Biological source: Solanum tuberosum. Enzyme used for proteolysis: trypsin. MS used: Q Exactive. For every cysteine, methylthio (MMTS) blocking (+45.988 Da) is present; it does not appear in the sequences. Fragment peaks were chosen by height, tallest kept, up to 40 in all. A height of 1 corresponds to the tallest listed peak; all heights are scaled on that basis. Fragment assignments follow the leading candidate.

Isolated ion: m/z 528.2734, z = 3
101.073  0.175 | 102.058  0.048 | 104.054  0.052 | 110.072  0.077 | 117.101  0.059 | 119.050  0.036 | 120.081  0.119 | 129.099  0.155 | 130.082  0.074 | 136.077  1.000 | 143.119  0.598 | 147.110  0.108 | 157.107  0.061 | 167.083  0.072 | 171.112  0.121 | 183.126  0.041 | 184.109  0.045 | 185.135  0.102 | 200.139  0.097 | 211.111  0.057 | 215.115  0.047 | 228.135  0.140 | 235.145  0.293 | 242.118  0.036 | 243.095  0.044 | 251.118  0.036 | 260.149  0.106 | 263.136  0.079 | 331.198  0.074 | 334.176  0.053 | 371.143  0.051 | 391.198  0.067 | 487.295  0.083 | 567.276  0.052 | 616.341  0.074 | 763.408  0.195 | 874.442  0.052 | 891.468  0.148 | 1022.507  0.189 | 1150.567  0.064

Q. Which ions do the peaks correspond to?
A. {"y1 +K": 147.11, "y3 +PS": 331.20, "y4 +R": 487.30, "y5 +E": 616.34, "y6 +F": 763.41, "y7 +Q": 891.47, "y8 +M": 1022.51, "y9 +Q": 1150.57, "b2 +GL": 171.11, "b3 +Y": 334.18, "y4-H2O²⁺": 235.15, "y7-NH3": 874.44, "y9-NH3²⁺": 567.28, "a2": 143.12, "int VQ-CO": 200.14, "int VQ": 228.14, "int YVQ": 391.20, "immonium M": 104.05, "immonium F": 120.08, "immonium Y": 136.08}

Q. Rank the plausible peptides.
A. GLYVQMQFERPSK, probability 0.99

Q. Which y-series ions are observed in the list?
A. y1, y3, y4, y5, y6, y7, y8 and y9.

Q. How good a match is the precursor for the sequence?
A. Error in ppm: +0.6 (calculated m/z 528.2731).

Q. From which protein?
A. RNA helicase (KY290_005737, A0ABQ7WH28), residues 119 to 131 (not unique: other genes encoding it, 1).

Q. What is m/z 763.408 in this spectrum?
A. The peak at m/z 763.408 is the ion y6, which here means the last 6 residues (FERPSK), charge 1+.